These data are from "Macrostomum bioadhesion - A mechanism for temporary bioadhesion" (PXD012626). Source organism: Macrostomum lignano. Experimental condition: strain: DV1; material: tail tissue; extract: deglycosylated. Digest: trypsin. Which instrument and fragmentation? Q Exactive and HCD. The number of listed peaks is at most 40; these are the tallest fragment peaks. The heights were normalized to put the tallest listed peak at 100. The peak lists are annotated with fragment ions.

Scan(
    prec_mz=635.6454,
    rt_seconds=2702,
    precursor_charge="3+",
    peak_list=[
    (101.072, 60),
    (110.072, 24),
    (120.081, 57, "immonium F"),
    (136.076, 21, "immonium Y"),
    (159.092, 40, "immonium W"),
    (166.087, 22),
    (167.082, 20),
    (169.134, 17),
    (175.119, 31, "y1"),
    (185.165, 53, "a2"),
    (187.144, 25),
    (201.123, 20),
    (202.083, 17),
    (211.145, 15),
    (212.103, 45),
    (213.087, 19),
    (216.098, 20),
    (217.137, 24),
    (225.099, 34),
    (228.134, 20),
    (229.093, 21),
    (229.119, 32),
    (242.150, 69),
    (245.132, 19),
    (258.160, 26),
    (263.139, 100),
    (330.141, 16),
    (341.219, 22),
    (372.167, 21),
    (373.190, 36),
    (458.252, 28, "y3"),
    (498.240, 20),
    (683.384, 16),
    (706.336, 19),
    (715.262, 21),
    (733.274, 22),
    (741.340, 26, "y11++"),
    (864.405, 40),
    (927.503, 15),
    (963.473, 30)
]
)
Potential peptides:
1. VIPNPDYFEDKEPWR (60%)
Neutral mass: 1903.914 Da